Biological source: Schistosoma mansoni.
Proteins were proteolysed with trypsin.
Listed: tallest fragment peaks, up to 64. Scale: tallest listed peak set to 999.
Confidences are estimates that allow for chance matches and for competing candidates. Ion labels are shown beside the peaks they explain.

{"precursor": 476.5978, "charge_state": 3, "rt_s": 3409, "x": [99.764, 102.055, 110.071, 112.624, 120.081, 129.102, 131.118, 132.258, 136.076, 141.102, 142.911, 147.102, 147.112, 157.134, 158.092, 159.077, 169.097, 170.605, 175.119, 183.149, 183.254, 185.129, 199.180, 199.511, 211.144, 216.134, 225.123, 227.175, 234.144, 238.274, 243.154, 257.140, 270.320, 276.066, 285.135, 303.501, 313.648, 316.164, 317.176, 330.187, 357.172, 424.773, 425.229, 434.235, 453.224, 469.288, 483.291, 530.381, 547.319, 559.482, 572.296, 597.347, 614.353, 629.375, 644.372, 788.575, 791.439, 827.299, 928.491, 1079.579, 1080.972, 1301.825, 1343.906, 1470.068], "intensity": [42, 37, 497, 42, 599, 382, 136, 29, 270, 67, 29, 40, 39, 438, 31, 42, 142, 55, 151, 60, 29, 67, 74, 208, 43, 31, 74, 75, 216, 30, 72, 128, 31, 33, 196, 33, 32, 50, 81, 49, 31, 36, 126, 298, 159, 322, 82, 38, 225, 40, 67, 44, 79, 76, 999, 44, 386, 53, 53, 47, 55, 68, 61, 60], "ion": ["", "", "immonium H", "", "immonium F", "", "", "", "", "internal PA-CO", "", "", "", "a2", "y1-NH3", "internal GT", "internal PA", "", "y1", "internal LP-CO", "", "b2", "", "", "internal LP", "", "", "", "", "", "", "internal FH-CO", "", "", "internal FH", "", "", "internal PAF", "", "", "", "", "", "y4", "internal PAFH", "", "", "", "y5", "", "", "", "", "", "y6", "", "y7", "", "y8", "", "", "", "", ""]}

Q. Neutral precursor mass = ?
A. It is 1426.772 Da, since (m/z − 1.00728) × 3 gives that value.

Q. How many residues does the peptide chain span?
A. Its length is 13 residues.

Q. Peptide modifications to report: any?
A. None to report.

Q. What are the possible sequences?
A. ALPAFHFPLGTTR, firm, 99%

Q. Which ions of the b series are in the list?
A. b2.